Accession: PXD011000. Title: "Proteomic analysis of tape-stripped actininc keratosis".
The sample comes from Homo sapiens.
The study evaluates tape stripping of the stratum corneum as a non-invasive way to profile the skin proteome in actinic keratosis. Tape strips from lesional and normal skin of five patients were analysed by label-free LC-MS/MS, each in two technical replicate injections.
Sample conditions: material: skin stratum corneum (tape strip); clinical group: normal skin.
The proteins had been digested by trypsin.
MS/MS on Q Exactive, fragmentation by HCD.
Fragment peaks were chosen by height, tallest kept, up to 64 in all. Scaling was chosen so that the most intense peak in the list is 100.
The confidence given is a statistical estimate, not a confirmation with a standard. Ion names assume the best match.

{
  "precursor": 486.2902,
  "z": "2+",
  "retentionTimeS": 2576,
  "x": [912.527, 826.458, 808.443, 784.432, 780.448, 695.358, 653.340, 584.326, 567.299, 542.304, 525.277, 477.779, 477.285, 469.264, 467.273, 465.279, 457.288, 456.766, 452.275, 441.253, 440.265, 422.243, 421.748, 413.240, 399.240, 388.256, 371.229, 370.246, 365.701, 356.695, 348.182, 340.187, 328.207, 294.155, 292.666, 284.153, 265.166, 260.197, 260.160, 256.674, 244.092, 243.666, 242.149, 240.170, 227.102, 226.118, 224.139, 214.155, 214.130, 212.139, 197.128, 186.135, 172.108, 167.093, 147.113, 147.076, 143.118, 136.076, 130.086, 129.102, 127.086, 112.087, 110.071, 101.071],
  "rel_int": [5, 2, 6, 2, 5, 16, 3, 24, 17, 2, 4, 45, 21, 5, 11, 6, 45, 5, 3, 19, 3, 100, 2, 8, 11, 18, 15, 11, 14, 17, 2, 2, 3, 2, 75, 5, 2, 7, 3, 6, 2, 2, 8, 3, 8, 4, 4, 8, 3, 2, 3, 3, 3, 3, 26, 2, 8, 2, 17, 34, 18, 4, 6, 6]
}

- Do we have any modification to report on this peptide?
  Yes: carbamidomethylation on the N-terminus.

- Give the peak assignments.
  y1 +K at 147.113, y2 +L at 260.197, y3 +Q at 388.256, b1 +(+57.02)-R at 214.130, b4 +RVD at 584.326, b4²⁺ at 292.666, b5²⁺ +Q at 356.695, b6²⁺ +L at 413.240, y1-H2O at 129.102, y1-NH3 at 130.086, y3-H2O at 370.246, y3-NH3 at 371.229, b3-NH3 at 452.275, b4-NH3 at 567.299, b4-NH3²⁺ at 284.153, b5-NH3 at 695.358, b5-NH3²⁺ at 348.182, b6-NH3 at 808.443, a1 at 186.135, parent-H2O²⁺ at 477.285, parent-NH3²⁺ at 477.779, internal QL-CO at 214.155, internal QL at 242.149, internal DQ at 244.092, imm Q at 101.071, imm R-NH3 at 112.087

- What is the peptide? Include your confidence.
  (+57.02)-RRVDQLK, 0.85; something unlisted, 0.15